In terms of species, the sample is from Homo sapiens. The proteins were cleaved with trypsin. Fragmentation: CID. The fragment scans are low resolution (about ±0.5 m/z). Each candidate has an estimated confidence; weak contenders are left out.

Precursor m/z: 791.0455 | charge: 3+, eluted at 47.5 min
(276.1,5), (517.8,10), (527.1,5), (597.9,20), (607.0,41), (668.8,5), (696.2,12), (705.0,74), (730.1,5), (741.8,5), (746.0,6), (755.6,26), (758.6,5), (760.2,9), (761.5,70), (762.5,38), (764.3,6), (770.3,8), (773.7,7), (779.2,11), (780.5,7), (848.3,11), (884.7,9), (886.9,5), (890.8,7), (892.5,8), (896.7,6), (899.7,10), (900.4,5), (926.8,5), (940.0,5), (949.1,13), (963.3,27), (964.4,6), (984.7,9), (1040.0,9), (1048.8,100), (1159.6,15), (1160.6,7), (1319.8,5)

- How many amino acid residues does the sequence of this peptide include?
  It has 19 residues.

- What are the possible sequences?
  (+229.16)-HTEVPTGTC(+57.02)PVDPFEAQWA
Posterior probability: 0.99

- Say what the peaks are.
  276.1 = y2; 517.8 = b8-H2O^2+; 597.9 = b9-H2O^2+; 607.0 = b9^2+; 696.2 = b4; 705.0 = b11^2+; 848.3 = y7; 884.7 = b14^2+; 940.0 = b15-H2O^2+; 949.1 = b15^2+; 963.3 = y8; 964.4 = y8 M+1; 984.7 = b16^2+; 1040.0 = b17-NH3^2+ or b17-H2O^2+; 1048.8 = b17^2+; 1159.6 = y10; 1160.6 = y10 M+1